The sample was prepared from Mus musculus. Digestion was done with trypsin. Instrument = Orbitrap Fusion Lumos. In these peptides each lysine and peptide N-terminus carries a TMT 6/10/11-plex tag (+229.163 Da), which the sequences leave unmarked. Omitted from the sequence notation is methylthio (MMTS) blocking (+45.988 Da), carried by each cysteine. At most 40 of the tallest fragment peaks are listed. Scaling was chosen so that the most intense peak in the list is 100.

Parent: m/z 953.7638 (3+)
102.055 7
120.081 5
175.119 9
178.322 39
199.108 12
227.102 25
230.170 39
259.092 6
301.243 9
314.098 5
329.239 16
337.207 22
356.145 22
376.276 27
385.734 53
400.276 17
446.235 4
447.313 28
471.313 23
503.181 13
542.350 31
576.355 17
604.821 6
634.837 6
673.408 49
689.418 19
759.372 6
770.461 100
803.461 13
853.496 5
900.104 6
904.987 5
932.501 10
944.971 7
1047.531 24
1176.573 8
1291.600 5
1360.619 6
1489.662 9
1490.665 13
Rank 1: VAAAFNEDEDS(ph)EPEEM(ox)PPEAK
Reliability: 95%
Modified residues: phosphorylation on S11 and oxidation on M16 | Calculated monoisotopic mass: 2858.2611 Da | Matched intensity: 87% | From protein: PEST proteolytic signal-containing nuclear protein (Pcnp, Q6P8I4) | Species: Mus musculus | Observed mass: 2858.270 Da | Peptide ends: one end was not made by the enzyme | Residues the ladder does not order: S11-M16
Ion assignments:
102.055 7 imm(E)
120.081 5 imm(F)
175.119 9 unassigned
178.322 39 unassigned
199.108 12 EP-CO internal
227.102 25 EP internal
230.170 39 tag ion
259.092 6 EE internal
301.243 9 a1
314.098 5 unassigned
329.239 16 b1
337.207 22 y4^2
356.145 22 EPE internal
376.276 27 y1
385.734 53 y5^2
400.276 17 b2
446.235 4 unassigned
447.313 28 y2
471.313 23 b3
503.181 13 PEEM(ox) internal
542.350 31 b4
576.355 17 y3
604.821 6 unassigned
634.837 6 unassigned
673.408 49 y4
689.418 19 b5
759.372 6 unassigned
770.461 100 y5
803.461 13 b6
853.496 5 y6-CH4SO
900.104 6 unassigned
904.987 5 unassigned
932.501 10 b7
944.971 7 unassigned
1047.531 24 b8
1176.573 8 b9
1291.600 5 b10
1360.619 6 b11-H3PO4
1489.662 9 b12-H3PO4
1490.665 13 b12-H3PO4 isotope